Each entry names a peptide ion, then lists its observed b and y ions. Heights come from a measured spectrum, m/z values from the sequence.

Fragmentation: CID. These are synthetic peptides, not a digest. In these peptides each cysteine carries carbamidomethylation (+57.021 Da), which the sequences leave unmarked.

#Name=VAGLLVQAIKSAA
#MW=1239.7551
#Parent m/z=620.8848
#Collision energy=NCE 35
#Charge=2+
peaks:
248.12 : 12 = y3
341.22 : 6 = b4
376.22 : 50 = y4
454.30 : 19 = b5
489.30 : 19 = y5
497.33 : 38 = b10²⁺
540.84 : 100 = b11²⁺
553.37 : 62 = b6
560.34 : 19 = y6
576.36 : 62 = b12²⁺
681.43 : 12 = b7
688.40 : 25 = y7
752.47 : 25 = b8
787.47 : 31 = y8
865.55 : 100 = b9
900.55 : 19 = y9
993.65 : 56 = b10
1080.68 : 25 = b11
END

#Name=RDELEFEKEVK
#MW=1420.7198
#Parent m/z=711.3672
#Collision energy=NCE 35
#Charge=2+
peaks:
246.18 : 16 = y2
272.14 : 9 = b2
375.22 : 9 = y3
401.18 : 12 = b3
503.32 : 21 = y4
514.26 : 13 = b4
524.26 : 12 = b8²⁺
588.78 : 76 = b9²⁺
632.36 : 6 = y5
633.32 : 12 = y10²⁺
638.31 : 96 = b10²⁺
643.30 : 52 = b5
779.43 : 18 = y6
790.37 : 31 = b6
908.47 : 3 = y7
919.42 : 100 = b7
1021.56 : 10 = y8
1047.51 : 57 = b8
1150.60 : 10 = y9
1176.55 : 61 = b9
1265.63 : 3 = y10
1275.62 : 21 = b10
END

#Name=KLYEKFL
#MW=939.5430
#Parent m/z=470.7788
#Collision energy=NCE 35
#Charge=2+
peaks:
242.19 : 11 = b2
279.17 : 54 = y2
405.25 : 100 = b3
406.73 : 11 = y6²⁺
407.27 : 22 = y3
534.29 : 24 = b4
536.31 : 14 = y4
662.39 : 73 = b5
699.37 : 95 = y5
809.46 : 14 = b6
812.46 : 89 = y6
END

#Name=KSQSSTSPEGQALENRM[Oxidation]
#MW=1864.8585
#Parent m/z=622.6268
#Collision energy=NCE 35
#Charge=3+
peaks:
322.15 : 5 = y2
339.67 : 12 = y5²⁺
344.19 : 2 = b3
375.18 : 10 = y6²⁺
431.22 : 2 = b4
436.20 : 38 = y3
439.21 : 5 = y7²⁺
466.72 : 4 = b9²⁺
467.72 : 13 = y8²⁺
495.23 : 5 = b10²⁺
518.26 : 3 = b5
532.25 : 5 = y9²⁺
559.26 : 34 = b11²⁺
565.24 : 100 = y4
580.77 : 41 = y10²⁺
594.78 : 94 = b12²⁺
651.32 : 55 = b13²⁺
674.81 : 3 = y12²⁺
678.32 : 84 = y5
706.34 : 31 = b7
715.84 : 35 = b14²⁺
718.33 : 2 = y13²⁺
749.36 : 42 = y6
761.84 : 5 = y14²⁺
772.86 : 10 = b15²⁺
803.39 : 1 = b8
850.91 : 59 = b16²⁺
869.39 : 2 = y16²⁺
877.42 : 3 = y7
932.43 : 12 = b9
934.44 : 7 = y8
989.45 : 7 = b10
1117.51 : 8 = b11
1188.55 : 7 = b12
END

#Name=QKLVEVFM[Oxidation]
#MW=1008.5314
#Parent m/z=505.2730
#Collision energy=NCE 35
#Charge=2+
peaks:
166.05 : 33 = y1
313.12 : 100 = y2
370.24 : 7 = b3
412.19 : 42 = y3
422.75 : 2 = b7²⁺
441.24 : 4 = y7²⁺
469.31 : 38 = b4
541.23 : 67 = y4
598.36 : 11 = b5
640.30 : 11 = y5
697.42 : 31 = b6
753.39 : 16 = y6
844.49 : 27 = b7
END

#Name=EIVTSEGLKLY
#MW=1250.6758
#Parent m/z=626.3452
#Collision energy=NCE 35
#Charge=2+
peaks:
182.08 : 23 = y1
243.13 : 13 = b2
295.17 : 82 = y2
297.19 : 1 = y5²⁺
342.20 : 11 = b3
405.22 : 2 = y7²⁺
423.26 : 75 = y3
443.25 : 9 = b4
455.75 : 7 = y8²⁺
479.27 : 19 = b9²⁺
505.28 : 21 = y9²⁺
530.28 : 4 = b5
536.34 : 67 = y4
593.37 : 47 = y5
659.32 : 8 = b6
716.35 : 5 = b7
722.41 : 25 = y6
809.44 : 35 = y7
829.43 : 52 = b8
910.49 : 55 = y8
957.53 : 90 = b9
1009.56 : 38 = y9
1070.61 : 100 = b10
END

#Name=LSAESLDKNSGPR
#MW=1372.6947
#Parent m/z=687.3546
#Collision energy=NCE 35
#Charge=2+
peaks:
201.12 : 3 = b2
272.16 : 7 = b3
329.19 : 11 = y3
387.20 : 4 = y7²⁺
401.20 : 8 = b4
416.23 : 21 = y4
443.74 : 5 = y8²⁺
487.26 : 29 = y9²⁺
488.24 : 19 = b5
530.27 : 49 = y5
551.78 : 24 = y10²⁺
587.30 : 95 = y11²⁺
600.30 : 1 = b12²⁺
601.32 : 4 = b6
630.81 : 94 = y12²⁺
658.36 : 100 = y6
716.35 : 16 = b7
773.39 : 85 = y7
844.44 : 4 = b8
886.47 : 46 = y8
958.48 : 6 = b9
973.51 : 85 = y9
1045.52 : 5 = b10
1102.54 : 18 = b11
1173.59 : 11 = y11
1199.59 : 1 = b12
1260.62 : 2 = y12
END

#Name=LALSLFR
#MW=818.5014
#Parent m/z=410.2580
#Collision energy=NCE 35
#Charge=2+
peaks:
175.12 : 2 = y1
185.13 : 40 = b2
298.21 : 18 = b3
318.20 : 14 = y5²⁺
322.19 : 10 = y2
353.72 : 1 = y6²⁺
385.24 : 7 = b4
435.27 : 17 = y3
498.33 : 4 = b5
522.30 : 68 = y4
635.39 : 100 = y5
645.40 : 2 = b6
706.42 : 13 = y6
END